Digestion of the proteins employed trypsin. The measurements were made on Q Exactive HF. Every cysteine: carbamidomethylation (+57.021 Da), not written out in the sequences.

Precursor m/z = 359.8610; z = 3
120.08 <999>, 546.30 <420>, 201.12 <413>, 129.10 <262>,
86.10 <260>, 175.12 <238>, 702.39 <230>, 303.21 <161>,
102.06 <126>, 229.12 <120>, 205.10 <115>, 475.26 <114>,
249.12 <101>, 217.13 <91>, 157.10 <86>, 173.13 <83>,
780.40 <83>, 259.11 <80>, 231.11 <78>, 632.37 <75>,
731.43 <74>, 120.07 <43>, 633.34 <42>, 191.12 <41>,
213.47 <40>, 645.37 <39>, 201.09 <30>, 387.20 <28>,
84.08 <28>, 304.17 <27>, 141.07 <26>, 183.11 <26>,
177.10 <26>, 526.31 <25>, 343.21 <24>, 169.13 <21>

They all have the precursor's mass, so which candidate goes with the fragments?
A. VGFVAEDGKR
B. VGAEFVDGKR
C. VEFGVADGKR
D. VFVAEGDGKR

The answer is C, VEFGVADGKR. b and y ions with a match: 5 for A, 4 for B, 7 for C and 4 for D.

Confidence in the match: 99%
Identified fragments:
- 175.12: y1
- 303.21: y2
- 475.26: y4
- 546.30: y5
- 645.37: y6
- 702.39: y7
- 229.12: b2
- 343.21: y3-NH3
- 201.12: a2
- 129.10: int(GV-CO)
- 157.10: int(GV)
- 177.10: int(FG-CO)
- 205.10: int(FG)
- 304.17: int(FGV)
- 84.08: imm(K-NH3)
- 102.06: imm(E)
- 120.08: imm(F)